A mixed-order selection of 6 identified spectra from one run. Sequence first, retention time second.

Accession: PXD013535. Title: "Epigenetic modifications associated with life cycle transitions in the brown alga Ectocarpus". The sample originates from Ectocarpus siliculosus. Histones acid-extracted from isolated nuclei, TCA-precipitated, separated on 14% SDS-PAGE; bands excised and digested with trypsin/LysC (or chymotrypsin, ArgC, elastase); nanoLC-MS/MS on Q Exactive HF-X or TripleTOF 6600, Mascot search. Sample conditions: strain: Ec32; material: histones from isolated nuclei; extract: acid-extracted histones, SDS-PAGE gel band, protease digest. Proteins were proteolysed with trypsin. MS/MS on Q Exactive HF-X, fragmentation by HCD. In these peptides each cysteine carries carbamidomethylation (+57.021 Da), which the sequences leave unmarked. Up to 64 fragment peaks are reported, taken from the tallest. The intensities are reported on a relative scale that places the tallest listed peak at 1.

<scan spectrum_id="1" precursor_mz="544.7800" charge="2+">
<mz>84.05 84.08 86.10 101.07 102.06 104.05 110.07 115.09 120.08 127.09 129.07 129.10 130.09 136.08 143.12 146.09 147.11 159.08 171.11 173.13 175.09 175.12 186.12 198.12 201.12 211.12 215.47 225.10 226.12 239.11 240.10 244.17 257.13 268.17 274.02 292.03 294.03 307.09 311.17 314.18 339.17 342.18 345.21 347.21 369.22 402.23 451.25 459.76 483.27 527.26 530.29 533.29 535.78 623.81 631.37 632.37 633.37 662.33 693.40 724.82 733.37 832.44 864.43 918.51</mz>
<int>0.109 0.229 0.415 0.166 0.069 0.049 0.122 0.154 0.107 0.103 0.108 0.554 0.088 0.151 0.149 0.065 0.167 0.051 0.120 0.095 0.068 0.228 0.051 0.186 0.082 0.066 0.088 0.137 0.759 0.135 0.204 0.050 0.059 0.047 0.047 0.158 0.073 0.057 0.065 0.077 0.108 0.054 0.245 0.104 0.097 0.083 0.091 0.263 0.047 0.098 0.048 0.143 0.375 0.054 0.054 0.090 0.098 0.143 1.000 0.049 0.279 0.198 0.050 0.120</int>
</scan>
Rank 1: QQVAEMNLR, secure
Ions assigned:
Imm-E-H2O	84.05
Imm-L/I	86.10
a1	101.07
Imm-E	102.06
Imm-M	104.05
y1	175.12
b2-H2O	239.11
b2-NH3	240.10
b2	257.13
b3-NH3	339.17
y4	533.29
precursor-H2O++	535.78
y5	662.33
y6	733.37
y7	832.44
Another precursor seems to contribute: VAPQPLNPPR/2 at m/z 544.81, with b2 171.11, b3 268.17, y3 369.22, y4 483.27, y6 693.40
Recorded at 37.0 min

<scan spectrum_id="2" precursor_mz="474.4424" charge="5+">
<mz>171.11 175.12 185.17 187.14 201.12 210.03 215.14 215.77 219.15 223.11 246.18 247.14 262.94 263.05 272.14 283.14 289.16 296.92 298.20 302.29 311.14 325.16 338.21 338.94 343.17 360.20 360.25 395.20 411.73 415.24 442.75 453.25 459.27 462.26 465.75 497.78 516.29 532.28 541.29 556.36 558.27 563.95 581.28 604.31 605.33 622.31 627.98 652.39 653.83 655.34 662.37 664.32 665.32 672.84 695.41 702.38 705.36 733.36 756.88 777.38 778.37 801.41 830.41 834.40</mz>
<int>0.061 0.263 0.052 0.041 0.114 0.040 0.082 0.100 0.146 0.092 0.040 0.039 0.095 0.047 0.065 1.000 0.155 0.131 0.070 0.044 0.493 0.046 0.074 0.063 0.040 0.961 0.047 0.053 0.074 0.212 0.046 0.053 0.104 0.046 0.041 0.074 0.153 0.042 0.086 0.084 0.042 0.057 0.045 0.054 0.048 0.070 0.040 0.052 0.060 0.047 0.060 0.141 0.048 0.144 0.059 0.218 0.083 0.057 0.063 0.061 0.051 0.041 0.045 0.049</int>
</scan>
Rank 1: RLTGKHETASMDKFSYGVANR, secure
Ions assigned:
y1	175.12
y2-NH3	272.14
y2	289.16
b6-H2O++	338.21
y3-NH3	343.17
y3	360.20
int. KHE	395.20
b7++	411.73
b8-H2O++	453.25
y4	459.27
b8++	462.26
b9++	497.78
y5	516.29
b10-H2O++	532.28
b10++	541.29
b5	556.36
b15+++	563.95
b12++	664.32
Recorded at 31.7 min

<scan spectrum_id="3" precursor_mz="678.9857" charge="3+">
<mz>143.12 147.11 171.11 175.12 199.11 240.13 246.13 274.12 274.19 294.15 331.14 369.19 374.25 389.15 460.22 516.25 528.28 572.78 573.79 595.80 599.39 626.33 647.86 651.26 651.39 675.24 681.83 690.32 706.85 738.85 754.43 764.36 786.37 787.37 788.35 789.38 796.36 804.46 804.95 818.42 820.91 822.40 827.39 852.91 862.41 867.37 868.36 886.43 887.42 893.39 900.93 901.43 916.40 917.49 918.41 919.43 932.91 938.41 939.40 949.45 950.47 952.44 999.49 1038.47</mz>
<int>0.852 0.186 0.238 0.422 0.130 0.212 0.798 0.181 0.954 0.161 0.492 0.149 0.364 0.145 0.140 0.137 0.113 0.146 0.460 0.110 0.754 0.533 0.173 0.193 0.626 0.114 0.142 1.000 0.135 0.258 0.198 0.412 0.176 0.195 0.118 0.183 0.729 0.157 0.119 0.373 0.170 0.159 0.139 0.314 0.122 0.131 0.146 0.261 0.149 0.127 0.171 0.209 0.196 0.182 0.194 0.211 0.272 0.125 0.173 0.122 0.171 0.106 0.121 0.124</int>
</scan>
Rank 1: GICIDNGDCLVKPGM(+15.99)DVR, secure
Ions assigned:
a2	143.12
b2	171.11
y1	175.12
y2	274.19
b3	331.14
int. CID	389.15
y10++	595.80
y6-CH4SO	626.33
y12++	681.83
y6	690.32
y13-CH4SO++	706.85
y13++	738.85
y14-CH4SO++	764.36
y14++	796.36
y7	818.42
y15-CH4SO++	820.91
y15++	852.91
y8	917.49
y16++	932.91
Recorded at 51.6 min

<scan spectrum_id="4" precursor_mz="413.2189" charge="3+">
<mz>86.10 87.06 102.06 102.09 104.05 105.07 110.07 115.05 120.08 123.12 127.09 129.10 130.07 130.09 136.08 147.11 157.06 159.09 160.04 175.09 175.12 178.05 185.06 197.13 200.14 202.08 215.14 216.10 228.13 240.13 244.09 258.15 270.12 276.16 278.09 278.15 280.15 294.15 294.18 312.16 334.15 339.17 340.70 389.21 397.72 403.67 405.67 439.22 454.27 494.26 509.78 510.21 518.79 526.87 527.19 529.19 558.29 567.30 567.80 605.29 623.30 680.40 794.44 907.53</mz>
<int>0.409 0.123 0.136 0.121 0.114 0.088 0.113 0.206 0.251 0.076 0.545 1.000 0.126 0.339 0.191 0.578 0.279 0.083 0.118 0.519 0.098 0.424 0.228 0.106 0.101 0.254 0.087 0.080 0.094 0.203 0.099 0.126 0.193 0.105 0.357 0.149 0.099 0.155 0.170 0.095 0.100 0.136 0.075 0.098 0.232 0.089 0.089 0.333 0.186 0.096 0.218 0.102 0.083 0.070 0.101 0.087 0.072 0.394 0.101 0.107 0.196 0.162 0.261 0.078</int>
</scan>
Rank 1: SNELNLKYEK, secure
Ions assigned:
Imm-L/I	86.10
Imm-N	87.06
Imm-E	102.06
y1-H2O	129.10
y1-NH3	130.09
Imm-Y	136.08
y1	147.11
b2-NH3	185.06
b2	202.08
y2-H2O	258.15
y2	276.16
y5++	340.70
y6-NH3++	389.21
y6++	397.72
y3	439.22
y7++	454.27
y8-H2O++	509.78
y8++	518.79
y5	680.40
y6	794.44
y7	907.53
Recorded at 31.4 min

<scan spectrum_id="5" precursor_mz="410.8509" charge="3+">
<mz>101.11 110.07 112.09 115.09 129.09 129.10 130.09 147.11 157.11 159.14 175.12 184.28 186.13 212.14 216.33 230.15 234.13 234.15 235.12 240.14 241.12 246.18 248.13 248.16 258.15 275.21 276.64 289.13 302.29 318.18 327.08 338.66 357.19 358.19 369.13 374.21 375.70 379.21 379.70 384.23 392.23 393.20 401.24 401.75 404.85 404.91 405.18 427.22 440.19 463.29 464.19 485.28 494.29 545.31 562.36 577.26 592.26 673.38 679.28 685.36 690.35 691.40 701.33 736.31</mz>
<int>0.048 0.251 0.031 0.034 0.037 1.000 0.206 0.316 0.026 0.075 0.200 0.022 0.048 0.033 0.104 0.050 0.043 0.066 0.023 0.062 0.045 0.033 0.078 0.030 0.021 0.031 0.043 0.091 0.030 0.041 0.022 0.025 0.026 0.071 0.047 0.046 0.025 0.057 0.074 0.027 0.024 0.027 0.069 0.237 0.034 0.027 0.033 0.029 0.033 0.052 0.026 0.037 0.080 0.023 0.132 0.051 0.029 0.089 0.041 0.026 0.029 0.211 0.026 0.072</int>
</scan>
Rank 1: RSNHGSQCER, secure
Ions assigned:
Imm-H	110.07
Imm-R-NH3	112.09
y1-H2O	157.11
y1	175.12
b4++	248.13
b5++	276.64
b3	358.19
precursor-H2O+++	404.85
precursor-NH3+++	405.18
y3	464.19
y4	592.26
y6	736.31
Recorded at 15.0 min

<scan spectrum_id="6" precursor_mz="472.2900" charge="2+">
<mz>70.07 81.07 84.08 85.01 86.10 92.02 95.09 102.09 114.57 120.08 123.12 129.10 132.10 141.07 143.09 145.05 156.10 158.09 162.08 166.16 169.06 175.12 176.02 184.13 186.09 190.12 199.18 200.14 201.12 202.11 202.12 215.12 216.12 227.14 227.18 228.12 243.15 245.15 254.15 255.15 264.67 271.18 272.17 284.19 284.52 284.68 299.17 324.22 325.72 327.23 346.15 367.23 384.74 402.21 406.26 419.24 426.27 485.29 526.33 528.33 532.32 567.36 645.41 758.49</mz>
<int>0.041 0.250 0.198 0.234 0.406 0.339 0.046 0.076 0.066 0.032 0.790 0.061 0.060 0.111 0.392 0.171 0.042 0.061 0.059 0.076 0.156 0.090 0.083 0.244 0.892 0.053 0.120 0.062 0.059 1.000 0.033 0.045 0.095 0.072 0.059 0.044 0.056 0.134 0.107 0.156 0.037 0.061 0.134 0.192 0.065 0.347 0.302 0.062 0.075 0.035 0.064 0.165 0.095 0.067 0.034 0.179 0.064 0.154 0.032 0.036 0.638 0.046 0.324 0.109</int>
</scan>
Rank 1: ANLIIFPR, secure
Ions assigned:
Imm-P	70.07
Imm-L/I	86.10
Imm-F	120.08
a2	158.09
b2-NH3	169.06
y1	175.12
b2	186.09
y2-NH3	255.15
a3	271.18
y2	272.17
b3	299.17
y3-NH3	402.21
y3	419.24
y4	532.32
y5	645.41
y6	758.49
Recorded at 64.5 min